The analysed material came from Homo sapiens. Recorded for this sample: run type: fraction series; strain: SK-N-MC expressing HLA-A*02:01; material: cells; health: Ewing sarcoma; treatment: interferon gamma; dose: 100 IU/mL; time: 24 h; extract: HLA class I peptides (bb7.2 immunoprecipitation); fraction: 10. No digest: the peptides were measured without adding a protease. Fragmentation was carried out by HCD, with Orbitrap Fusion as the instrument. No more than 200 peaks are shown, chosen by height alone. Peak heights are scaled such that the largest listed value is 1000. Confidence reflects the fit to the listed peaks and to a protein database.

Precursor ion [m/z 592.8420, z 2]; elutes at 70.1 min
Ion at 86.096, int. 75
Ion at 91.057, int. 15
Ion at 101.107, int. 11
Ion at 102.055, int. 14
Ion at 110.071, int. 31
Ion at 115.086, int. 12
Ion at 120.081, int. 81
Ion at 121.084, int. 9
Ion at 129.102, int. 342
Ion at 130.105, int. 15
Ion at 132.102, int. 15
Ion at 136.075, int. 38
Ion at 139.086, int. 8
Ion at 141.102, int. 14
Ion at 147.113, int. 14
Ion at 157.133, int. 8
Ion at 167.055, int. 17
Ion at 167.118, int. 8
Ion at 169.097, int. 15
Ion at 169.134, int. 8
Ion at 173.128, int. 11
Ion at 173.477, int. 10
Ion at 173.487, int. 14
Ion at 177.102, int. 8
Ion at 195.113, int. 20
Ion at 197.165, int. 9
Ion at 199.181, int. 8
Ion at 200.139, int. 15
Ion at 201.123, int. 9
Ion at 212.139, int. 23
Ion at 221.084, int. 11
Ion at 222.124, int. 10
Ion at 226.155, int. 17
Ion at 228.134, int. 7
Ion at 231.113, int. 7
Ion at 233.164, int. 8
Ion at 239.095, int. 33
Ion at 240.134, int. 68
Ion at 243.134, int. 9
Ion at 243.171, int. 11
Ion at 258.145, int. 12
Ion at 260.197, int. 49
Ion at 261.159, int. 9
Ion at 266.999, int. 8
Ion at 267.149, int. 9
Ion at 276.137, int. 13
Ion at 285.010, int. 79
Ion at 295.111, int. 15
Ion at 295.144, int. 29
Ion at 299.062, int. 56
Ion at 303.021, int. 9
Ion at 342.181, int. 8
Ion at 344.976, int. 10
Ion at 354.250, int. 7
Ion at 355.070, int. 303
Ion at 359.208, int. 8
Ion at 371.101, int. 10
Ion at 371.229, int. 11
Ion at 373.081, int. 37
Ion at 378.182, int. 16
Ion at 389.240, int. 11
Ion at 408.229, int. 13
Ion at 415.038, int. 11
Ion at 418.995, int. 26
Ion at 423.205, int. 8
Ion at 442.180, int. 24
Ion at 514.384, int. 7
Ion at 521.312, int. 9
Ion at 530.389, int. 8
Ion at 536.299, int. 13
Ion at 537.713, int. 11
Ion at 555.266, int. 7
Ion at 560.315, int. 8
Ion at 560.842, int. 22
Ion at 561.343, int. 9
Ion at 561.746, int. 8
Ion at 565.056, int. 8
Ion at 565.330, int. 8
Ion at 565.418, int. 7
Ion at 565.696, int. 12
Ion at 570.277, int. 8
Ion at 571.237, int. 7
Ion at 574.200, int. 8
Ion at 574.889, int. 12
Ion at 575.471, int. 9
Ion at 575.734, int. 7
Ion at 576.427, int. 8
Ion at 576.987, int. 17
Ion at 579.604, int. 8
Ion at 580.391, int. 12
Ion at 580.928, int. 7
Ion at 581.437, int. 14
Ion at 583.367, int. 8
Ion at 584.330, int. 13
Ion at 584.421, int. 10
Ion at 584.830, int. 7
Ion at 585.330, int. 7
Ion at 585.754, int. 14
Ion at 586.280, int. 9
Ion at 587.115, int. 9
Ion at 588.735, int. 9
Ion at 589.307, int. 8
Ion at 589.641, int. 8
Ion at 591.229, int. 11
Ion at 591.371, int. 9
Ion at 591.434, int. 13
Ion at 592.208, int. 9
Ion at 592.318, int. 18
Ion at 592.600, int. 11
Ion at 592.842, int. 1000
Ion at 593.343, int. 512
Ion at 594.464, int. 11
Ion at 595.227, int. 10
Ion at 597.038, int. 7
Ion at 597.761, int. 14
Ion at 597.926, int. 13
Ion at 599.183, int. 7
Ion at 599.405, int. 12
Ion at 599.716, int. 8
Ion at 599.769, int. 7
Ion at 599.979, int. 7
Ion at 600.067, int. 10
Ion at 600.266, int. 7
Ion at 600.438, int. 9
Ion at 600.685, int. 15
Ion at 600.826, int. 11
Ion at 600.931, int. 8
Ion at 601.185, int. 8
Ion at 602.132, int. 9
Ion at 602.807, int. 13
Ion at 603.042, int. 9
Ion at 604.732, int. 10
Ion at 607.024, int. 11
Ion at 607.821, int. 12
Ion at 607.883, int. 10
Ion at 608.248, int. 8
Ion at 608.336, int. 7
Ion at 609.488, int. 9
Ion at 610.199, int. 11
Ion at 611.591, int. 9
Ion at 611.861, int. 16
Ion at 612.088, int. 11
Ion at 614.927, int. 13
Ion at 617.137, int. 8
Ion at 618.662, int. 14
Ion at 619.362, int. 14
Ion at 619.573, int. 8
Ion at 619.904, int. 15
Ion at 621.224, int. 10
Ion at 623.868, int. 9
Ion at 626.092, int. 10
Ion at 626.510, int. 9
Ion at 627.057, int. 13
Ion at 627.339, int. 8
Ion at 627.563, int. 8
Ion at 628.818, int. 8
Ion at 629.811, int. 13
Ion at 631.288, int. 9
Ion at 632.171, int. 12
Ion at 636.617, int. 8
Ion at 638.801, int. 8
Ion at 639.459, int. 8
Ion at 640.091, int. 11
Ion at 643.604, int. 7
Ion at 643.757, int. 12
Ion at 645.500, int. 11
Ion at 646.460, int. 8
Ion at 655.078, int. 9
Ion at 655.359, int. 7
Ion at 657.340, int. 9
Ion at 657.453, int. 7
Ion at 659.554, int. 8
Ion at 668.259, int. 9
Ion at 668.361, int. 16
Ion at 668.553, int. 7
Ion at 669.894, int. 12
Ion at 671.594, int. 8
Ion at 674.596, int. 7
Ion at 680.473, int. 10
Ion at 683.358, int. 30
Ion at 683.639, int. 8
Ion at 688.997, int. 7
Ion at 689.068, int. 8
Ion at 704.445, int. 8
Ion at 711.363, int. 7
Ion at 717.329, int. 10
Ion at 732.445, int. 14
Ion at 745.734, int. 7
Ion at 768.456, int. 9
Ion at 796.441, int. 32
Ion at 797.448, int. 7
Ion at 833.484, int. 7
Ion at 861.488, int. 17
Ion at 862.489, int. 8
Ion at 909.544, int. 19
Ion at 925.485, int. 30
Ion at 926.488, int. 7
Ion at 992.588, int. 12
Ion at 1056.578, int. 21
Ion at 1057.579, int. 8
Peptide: KM(ox)FFLIEKI
Confidence in the match: 99%
Calculated monoisotopic mass: 1183.6675 Da
Share of listed intensity explained: 45%
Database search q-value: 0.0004
Protein match: Interferon-induced GTP-binding protein Mx2 (MX2, P20592)
Residues: 418-426
Species: Homo sapiens
Explained peaks:
mz,ion
86.096,Imm-L/I
101.107,a1
102.055,Imm-E
120.081,Imm-F
121.084,Imm-F isotope
132.102,y1
212.139,b2-CH4SO
243.171,y2-NH3
260.197,y2
276.137,b2
342.181,b5++
359.208,b3-CH4SO
371.229,y3-H2O
389.240,y3
423.205,b3
560.842,precursor-CH4SO++
561.343,precursor-CH4SO++ isotope
570.277,b4
584.330,precursor-NH3++
584.830,precursor-NH3++ isotope
585.330,precursor-NH3++ 2nd isotope
592.842,precursor++
593.343,precursor++ isotope
619.362,b5-CH4SO
655.359,a5
683.358,b5
732.445,b6-CH4SO
796.441,b6
797.448,b6 isotope
861.488,b7-CH4SO
862.489,b7-CH4SO isotope
909.544,y7
925.485,b7
926.488,b7 isotope
1056.578,y8
1057.579,y8 isotope